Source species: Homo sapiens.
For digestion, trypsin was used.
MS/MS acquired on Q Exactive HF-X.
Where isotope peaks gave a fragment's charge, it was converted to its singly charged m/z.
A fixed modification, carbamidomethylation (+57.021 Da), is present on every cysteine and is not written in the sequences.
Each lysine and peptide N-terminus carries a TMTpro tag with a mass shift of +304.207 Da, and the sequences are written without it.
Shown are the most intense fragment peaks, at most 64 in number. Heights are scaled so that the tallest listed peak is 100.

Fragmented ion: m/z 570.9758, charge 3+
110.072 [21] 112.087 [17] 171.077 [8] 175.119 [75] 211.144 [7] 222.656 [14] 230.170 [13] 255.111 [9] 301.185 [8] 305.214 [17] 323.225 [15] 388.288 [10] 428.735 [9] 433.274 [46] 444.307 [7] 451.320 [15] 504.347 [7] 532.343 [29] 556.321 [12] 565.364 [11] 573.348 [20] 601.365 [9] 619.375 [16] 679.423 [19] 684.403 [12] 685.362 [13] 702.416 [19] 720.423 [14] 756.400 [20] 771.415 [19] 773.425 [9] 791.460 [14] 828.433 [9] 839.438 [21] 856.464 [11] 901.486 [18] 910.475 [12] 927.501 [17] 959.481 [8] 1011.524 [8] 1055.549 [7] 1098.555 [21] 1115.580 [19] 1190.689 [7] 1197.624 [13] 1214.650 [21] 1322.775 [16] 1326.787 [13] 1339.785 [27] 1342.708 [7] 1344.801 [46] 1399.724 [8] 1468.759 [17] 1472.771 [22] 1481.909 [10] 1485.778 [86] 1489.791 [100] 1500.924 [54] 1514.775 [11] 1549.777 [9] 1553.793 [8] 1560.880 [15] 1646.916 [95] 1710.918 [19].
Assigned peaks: y1 +R (175.12), y3 +IR (444.31), y3^2+ (222.66), y4 +E (573.35), y6 +AE (773.43), b1 +Q (433.27), b2 +V (532.34), b3 +S (619.38), b4 +T (720.42), b5 +A (791.46), y4-NH3 (556.32), y5-NH3 (685.36), y6-NH3 (756.40), y7-CH4SO (856.46), y8-CH4SO (927.50), y10-CH4SO (1115.58), y11-CH4SO (1214.65), b3-H2O (601.37), b4-H2O (702.42), a2 (504.35), parent (1710.92), immonium R-NH3 (112.09), intact tag (305.21)
Best match: QVSTAM[+15.9949]AEEIRR
Certainty: near certain
Modifications: oxidation on M6
Calculated mass: 1709.9055 Da
Precursor error: +0.0 ppm
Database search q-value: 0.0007
Protein match: Mitofusin-2 (MFN2, O95140)
Residues: 429-440
Order not shown by the fragments: A7-E8, I10-R11